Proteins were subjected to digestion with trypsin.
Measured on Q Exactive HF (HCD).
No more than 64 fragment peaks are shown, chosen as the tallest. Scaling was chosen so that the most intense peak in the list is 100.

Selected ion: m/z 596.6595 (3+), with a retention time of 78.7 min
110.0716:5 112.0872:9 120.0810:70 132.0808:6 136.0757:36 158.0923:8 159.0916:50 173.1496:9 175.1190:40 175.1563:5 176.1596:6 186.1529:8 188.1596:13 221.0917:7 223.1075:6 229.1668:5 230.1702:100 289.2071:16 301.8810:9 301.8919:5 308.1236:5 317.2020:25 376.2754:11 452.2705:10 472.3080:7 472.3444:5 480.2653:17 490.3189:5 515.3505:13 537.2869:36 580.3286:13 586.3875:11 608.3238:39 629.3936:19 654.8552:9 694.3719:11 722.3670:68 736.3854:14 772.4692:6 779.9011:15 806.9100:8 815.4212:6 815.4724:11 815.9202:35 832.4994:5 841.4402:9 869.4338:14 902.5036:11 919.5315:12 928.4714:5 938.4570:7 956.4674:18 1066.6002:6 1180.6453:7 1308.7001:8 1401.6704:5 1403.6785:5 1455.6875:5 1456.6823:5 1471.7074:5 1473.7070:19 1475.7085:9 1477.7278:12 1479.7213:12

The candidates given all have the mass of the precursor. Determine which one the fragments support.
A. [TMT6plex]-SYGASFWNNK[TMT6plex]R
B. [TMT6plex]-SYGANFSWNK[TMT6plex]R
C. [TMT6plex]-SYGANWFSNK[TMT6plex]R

Option B, [TMT6plex]-SYGANFSWNK[TMT6plex]R.

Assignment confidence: high
Explained peaks: y1 (175.12), y4 (832.50), y5 (919.53), y6 (1066.60), y7 (1180.65), y9 (1308.70), y9^2+ (654.86), y10^2+ (736.39), b1 (317.20), b2 (480.27), b3 (537.29), b4 (608.32), b5 (722.37), b6 (869.43), b7 (956.47), y1-17 (158.09), y2-17 (515.35), y3-17 (629.39), y4-17 (815.47), y5-17 (902.50), b7-18 (938.46), a1 (289.21), a2 (452.27), a4 (580.33), a5 (694.37), a6 (841.44), a7 (928.47), int YG (221.09), int NK[TMT6plex] (472.31), imm R-17 (112.09), imm F (120.08), imm Y (136.08), imm W (159.09), intact tag (230.17)